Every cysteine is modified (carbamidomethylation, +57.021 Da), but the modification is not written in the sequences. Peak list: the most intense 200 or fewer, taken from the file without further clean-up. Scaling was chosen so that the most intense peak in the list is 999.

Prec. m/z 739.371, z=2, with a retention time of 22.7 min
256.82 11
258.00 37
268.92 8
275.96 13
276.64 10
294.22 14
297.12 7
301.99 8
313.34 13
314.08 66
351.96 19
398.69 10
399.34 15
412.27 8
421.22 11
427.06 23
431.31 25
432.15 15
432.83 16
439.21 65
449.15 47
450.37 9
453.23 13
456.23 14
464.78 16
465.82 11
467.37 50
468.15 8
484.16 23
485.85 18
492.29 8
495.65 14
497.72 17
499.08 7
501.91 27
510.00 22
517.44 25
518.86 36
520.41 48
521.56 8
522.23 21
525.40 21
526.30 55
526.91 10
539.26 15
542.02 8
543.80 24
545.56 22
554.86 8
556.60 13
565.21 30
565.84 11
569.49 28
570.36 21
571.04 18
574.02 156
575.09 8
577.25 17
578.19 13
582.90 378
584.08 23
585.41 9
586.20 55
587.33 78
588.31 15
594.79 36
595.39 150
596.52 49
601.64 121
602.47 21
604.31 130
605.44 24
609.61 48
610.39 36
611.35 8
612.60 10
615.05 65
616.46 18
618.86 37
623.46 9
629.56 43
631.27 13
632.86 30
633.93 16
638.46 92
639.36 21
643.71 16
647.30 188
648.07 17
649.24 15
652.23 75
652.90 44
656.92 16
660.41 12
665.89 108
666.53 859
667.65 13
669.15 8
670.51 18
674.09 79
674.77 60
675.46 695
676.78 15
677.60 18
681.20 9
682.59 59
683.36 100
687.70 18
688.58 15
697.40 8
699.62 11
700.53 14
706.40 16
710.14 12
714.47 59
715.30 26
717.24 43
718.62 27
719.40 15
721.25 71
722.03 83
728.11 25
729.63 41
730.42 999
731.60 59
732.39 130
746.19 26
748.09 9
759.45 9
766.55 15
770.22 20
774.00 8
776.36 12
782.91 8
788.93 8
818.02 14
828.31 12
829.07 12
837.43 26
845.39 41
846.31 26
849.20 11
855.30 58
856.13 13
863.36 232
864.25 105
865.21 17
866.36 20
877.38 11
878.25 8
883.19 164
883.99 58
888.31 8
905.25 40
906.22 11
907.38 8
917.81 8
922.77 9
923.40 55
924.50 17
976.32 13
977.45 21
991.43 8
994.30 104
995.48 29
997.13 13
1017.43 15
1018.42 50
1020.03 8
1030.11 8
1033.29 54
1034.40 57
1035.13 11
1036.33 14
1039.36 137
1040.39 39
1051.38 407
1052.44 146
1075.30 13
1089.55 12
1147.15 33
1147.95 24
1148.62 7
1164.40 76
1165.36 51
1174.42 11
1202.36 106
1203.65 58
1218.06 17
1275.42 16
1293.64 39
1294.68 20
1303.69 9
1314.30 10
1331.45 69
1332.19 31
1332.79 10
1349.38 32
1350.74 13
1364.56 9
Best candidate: IAELGMMHRYEK [confident]
Modifications: none
Chemical formula: C64H104N18O18S2
Theoretical neutral mass: 1476.7217 Da
Explained intensity: 52%
Bonds covered: 10 of 11
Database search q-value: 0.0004
Species: Trichococcus patagoniensis
Measured neutral mass: 1476.727 Da
Labelled peaks: y(3) = 439.21 | y(4) = 595.39 | y(5) = 732.39 | y(6) = 863.36 | y(7) = 994.30 | y(8) = 1051.38 | y(9) = 1164.40 | y(9)(2+) = 582.90 | y(10)(2+) = 647.30 | b(3) = 314.08 | b(4) = 427.06 | b(5) = 484.16 | b(6) = 615.05 | b(7) = 746.19 | b(8) = 883.19 | b(9) = 1039.36 | b(10) = 1202.36 | b(10)(2+) = 601.64 | b(11) = 1331.45 | b(11)(2+) = 666.53 | y(2)-18 = 258.00 | y(8)-18 = 1033.29 | y(8)-17 = 1034.40 | y(10)-18(2+) = 638.46 | b(7)-18 = 728.11 | prec-18(2+) = 730.42 | y(4)+i = 596.52 | y(6)+i = 864.25 | y(7)+i = 995.48 | b(9)+i = 1040.39 | y(8)+i = 1052.44 | y(9)+i = 1165.36

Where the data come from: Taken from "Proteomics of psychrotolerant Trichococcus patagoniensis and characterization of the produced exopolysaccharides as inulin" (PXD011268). The sample derives from Trichococcus patagoniensis. Experimental condition: strain: DSM 18806T; material: cells; treatment: growth at 30 °C; extract: French press lysate, in-gel tryptic digest; fraction: gel slice a. Digestion was done with trypsin. Instrument: LTQ Orbitrap (fragmentation by CID). The fragment scans are low resolution (about ±0.5 m/z).